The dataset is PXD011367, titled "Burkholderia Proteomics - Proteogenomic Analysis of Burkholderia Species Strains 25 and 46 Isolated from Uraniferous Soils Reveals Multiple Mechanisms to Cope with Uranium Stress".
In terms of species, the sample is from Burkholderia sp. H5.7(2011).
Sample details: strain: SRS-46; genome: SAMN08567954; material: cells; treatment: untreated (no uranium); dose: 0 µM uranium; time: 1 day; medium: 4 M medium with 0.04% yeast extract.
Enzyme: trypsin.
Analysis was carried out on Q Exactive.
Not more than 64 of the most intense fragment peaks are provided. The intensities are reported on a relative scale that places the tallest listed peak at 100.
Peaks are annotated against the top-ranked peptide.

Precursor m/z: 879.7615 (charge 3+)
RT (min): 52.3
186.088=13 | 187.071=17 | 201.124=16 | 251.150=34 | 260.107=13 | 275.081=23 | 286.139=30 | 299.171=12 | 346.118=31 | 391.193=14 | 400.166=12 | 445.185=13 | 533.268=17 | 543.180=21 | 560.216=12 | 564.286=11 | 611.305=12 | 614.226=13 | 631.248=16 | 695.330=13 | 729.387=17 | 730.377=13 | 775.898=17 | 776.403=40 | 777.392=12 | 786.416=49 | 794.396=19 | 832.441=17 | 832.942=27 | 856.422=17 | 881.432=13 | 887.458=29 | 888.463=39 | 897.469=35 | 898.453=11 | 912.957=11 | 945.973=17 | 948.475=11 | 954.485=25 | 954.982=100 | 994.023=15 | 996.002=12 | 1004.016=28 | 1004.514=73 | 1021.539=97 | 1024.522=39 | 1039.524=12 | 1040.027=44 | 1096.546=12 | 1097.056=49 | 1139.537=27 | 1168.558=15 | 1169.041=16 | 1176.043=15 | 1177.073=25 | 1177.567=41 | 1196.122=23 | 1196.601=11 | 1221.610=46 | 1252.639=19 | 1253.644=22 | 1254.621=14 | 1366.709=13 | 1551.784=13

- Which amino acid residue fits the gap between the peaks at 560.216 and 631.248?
  The gap amounts to 71.032; the matching residue is alanine (A) at residue mass 71.037.

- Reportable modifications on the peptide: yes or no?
  Yes, it bears carbamidomethylation on C4.

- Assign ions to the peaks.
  [(391.193, "y3+"), (533.268, "y5+"), (729.387, "y7+"), (786.416, "y8+"), (887.458, "y9+"), (1024.522, "y10+"), (1139.537, "y11+"), (1252.639, "y12+"), (775.898, "y15++"), (832.441, "y16++"), (954.485, "y18++"), (1004.016, "y19++"), (1039.524, "y20++"), (1096.546, "y21++"), (187.071, "b2+"), (286.139, "b3+"), (560.216, "b5+"), (631.248, "b6+"), (888.463, "y17-NH3++"), (945.973, "y18-NH3++"), (543.180, "b5-NH3+"), (614.226, "b6-NH3+"), (299.171, "int. LGQ"), (346.118, "int. C(cam)NA"), (445.185, "int. VC(cam)NA"), (832.942, "y16++ iso1"), (1253.644, "y12+ iso1")]

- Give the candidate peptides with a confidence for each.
  ADVC(cam)NAVDELGQLLDHTGPVAASER
Chance of being right: 99%
Lower-ranked matches: none in contention

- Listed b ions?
  b2, b3, b5 and b6.

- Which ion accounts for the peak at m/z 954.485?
  m/z 954.485 is labelled y18++, which refers to the last 18 residues (DELGQLLDHTGPVAASER), charge 2+.